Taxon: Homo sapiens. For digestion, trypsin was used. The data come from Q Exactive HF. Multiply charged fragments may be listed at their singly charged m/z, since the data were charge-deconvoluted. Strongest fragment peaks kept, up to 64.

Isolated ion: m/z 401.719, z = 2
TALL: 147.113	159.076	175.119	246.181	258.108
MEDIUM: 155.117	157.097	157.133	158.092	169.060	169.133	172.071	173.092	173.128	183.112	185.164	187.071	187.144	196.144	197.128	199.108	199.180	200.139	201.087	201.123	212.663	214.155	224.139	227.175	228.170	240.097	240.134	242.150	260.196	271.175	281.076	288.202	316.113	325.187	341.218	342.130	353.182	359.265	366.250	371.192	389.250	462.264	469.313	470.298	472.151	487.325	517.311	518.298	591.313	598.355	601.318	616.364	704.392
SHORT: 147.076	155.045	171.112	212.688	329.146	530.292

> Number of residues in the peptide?
Number of residues: 7.

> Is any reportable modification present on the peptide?
No, there is none to report.

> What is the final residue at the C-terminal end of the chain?
Lysine, K.

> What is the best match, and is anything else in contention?
  DAEQLVK (0.98)

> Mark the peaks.
mz,ion
147.113,y1
159.076,a2
169.060,b2-H2O
187.071,b2
228.170,y2-H2O
246.181,y2
316.113,b3
329.146,internal AEQ
341.218,internal QLV
353.182,internal EQL-H2O
359.265,y3
371.192,internal EQL
469.313,y4-H2O
470.298,y4-NH3
487.325,y4
598.355,y5-H2O
616.364,y5

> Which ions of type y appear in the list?
y1, y2, y3, y4 and y5.